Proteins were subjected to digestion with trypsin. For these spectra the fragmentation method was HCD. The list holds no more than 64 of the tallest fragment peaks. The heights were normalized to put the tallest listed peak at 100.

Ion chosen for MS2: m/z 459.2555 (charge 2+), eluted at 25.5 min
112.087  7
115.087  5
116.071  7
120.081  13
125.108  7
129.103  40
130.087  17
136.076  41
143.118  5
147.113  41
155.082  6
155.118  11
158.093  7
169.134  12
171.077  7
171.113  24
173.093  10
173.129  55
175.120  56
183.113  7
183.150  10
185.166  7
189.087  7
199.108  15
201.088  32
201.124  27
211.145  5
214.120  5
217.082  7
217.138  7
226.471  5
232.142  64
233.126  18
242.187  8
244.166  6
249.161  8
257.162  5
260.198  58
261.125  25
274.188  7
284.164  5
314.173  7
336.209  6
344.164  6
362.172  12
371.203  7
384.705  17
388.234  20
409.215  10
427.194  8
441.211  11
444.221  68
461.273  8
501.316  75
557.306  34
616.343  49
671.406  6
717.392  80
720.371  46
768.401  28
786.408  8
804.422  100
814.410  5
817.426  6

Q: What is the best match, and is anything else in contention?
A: {"LSTDLNVR": "95%"}

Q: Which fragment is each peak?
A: 804.422 [y7], 717.392 [y6], 501.316 [y4], 175.120 [y1], 173.129 [a2], 616.343 [y5], 201.124 [b2], 388.234 [y3], 786.408 [y7-H2O], 112.087 [immonium R-NH3], 158.093 [y1-NH3], 183.113 [b2-H2O], 371.203 [y3-NH3], 274.188 [y2], 257.162 [y2-NH3], 284.164 [b3-H2O]

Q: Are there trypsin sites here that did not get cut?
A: None present.

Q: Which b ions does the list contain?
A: b2.

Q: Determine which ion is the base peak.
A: What appears at m/z 804.422 is y7, namely the last 7 residues (STDLNVR), charge 1+.

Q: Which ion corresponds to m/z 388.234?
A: The identity of the m/z 388.234 peak is y3: the last 3 residues (NVR), charge 1+.